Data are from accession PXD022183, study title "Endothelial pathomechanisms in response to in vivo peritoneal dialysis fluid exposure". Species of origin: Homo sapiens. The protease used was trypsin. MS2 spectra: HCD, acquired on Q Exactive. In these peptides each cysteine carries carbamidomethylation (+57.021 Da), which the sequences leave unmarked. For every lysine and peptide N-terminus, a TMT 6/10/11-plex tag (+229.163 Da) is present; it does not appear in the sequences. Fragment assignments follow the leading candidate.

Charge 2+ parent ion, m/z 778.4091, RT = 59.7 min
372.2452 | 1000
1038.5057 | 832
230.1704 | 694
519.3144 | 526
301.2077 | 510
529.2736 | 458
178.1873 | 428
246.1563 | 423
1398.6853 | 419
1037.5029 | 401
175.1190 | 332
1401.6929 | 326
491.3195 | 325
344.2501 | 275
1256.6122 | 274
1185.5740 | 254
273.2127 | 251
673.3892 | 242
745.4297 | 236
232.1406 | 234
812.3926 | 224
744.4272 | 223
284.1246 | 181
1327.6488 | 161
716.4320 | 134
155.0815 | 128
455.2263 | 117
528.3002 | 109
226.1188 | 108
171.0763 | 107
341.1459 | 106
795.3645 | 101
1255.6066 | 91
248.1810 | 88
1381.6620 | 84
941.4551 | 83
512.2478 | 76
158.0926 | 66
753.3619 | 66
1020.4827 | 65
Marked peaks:
175.1190  y1
246.1563  y2
529.2736  y5
812.3926  y8
1037.5029  y11
1255.6066  y13
301.2077  b1
372.2452  b2
519.3144  b3
673.3892  b5
744.4272  b6
158.0926  y1-NH3
455.2263  y4-NH3
512.2478  y5-NH3
795.3645  y8-NH3
1020.4827  y11-NH3
273.2127  a1
344.2501  a2
491.3195  a3
716.4320  a6
155.0815  int(PG)
226.1188  int(PGA)
284.1246  int(PGE)
341.1459  int(PGEG)
230.1704  whole tag
Best candidate: AAFPGAPGEGPEAR
Confidence: very strong, 99%
Chemical formula: C66[13C]4H107N18[15N]O21
Monoisotopic mass: 1554.7993 Da
Precursor error: +2.8 ppm
Bond coverage: 8 of 13
From protein: Microtubule-associated protein tau (MAPT, P10636)
Measured neutral mass: 1554.804 Da